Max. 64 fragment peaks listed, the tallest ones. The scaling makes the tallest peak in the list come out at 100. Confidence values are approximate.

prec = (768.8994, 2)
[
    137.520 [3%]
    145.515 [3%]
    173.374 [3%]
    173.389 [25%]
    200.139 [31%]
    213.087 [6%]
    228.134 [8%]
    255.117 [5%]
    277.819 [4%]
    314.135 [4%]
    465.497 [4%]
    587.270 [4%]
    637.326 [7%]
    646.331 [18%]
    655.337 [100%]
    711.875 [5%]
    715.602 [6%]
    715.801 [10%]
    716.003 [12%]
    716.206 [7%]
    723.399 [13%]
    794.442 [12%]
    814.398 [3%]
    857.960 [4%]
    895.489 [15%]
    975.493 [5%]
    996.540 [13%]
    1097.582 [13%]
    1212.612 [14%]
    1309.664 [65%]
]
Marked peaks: no ion series assigned
Best match: unknown

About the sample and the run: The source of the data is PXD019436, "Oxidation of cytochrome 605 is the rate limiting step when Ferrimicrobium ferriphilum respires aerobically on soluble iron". Species of origin: Ferrimicrobium acidiphilum DSM 19497. The study asks which respiratory proteins let the acidophilic actinobacterium Ferrimicrobium acidiphilum oxidise extracellular ferrous iron, combining in situ absorbance kinetics on intact cells with genomic and proteomic analysis. For the proteome, a single cell pellet was digested and fractionated offline into 12 fractions, each analysed by LC-MS/MS. Recorded for this sample: run type: fraction series; strain: DSM 19497; material: cells; fraction: basic reverse phase fraction 07. Digested with trypsin. Instrument: Orbitrap Fusion; fragmentation: HCD.